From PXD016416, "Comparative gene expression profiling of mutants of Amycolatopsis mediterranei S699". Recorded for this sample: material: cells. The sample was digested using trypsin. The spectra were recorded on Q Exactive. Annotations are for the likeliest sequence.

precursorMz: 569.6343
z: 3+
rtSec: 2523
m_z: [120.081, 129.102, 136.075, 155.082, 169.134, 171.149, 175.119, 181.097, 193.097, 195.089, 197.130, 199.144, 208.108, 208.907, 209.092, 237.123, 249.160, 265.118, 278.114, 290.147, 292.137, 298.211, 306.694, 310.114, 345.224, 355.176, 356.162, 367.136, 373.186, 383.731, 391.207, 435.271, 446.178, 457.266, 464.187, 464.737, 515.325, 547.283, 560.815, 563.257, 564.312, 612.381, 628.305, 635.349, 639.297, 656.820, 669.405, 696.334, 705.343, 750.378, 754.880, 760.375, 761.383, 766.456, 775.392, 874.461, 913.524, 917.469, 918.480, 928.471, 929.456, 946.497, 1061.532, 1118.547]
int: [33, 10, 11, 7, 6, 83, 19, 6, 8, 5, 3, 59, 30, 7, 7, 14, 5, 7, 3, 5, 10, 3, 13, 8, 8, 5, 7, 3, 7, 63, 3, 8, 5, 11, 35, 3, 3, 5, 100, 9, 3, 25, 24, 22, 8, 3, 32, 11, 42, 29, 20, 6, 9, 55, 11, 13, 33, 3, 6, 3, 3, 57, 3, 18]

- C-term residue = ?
  R, arginine.

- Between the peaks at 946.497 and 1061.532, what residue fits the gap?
  Taking the difference yields 115.035, in agreement with aspartate (D), residue mass 115.027.

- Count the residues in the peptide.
  The peptide has 16 residues.

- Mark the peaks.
  120.081 [imm(F)], 155.082 [int. PG], 169.134 [int. VP-CO], 171.149 [a2], 175.119 [y1], 195.089 [int. GH], 197.130 [int. VP], 199.144 [b2], 292.137 [int. PGH], 298.211 [b3], 310.114 [int. HGD], 367.136 [int. GHGD], 391.207 [int. VPGH], 435.271 [y3], 464.187 [int. PGHGD], 547.283 [y4-NH3], 564.312 [y4], 628.305 [y11++], 635.349 [y5], 656.820 [y12++], 696.334 [y13-H2O++], 705.343 [y13++], 750.378 [y6], 754.880 [y14++], 946.497 [y8], 1061.532 [y9], 1118.547 [y10]

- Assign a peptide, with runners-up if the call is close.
  * VVVPGHGDPVDAEFLR (confidence 0.99)
Probably co-isolated: QPFPGPGLGIR, charge 2, m/z 569.82; its peaks: 345.224 [y3], 373.186 [b3], 515.325 [y5], 612.381 [y6], 669.405 [y7], 766.456 [y8], 913.524 [y9]